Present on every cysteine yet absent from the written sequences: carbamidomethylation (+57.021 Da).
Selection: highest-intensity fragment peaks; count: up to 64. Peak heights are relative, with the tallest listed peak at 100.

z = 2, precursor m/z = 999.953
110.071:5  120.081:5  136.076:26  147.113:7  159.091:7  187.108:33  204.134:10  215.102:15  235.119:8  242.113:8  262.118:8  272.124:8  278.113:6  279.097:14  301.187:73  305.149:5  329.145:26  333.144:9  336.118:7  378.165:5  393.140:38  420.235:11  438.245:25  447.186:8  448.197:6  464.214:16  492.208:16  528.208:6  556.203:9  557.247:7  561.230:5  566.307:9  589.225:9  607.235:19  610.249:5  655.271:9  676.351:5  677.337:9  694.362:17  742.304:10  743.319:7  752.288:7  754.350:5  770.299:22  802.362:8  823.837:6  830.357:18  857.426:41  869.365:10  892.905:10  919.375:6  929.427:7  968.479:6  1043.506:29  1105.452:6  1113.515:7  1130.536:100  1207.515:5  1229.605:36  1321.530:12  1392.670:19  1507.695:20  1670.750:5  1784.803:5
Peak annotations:
147.11 → y1
204.13 → y2
301.19 → y3
438.25 → y4
566.31 → y5
694.36 → y6
857.43 → y7
1043.51 → y8
1130.54 → y9
1229.61 → y10
1392.67 → y11
1507.70 → y12
754.35 → y12^2+
1670.75 → y13
1784.80 → y15
892.91 → y15^2+
215.10 → b2
272.12 → b3
329.15 → b4
492.21 → b5
607.24 → b6
770.30 → b7
869.37 → b8
420.24 → y4-18
677.34 → y6-17
1113.52 → y9-17
589.23 → b6-18
752.29 → b7-18
187.11 → a2
464.21 → a5
742.30 → a7
235.12 → HP internal
278.11 → GGY internal
279.10 → YN[+0.9840] internal
336.12 → GYN[+0.9840] internal
378.17 → N[+0.9840]YV internal
393.14 → GGYN[+0.9840] internal
557.25 → YQQH internal
110.07 → imm(H)
136.08 → imm(Y)
159.09 → imm(W)
Putative IDs: {"DVGGYN[+0.9840]YVSWYQQHPGK": "99%"}
Calculated mass: 1997.8908 Da | Backbone bonds with an ion: 15 of 16 | Measured neutral mass: 1997.891 Da

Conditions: The sample under study is from Homo sapiens. The technique used to fragment the peptides was HCD.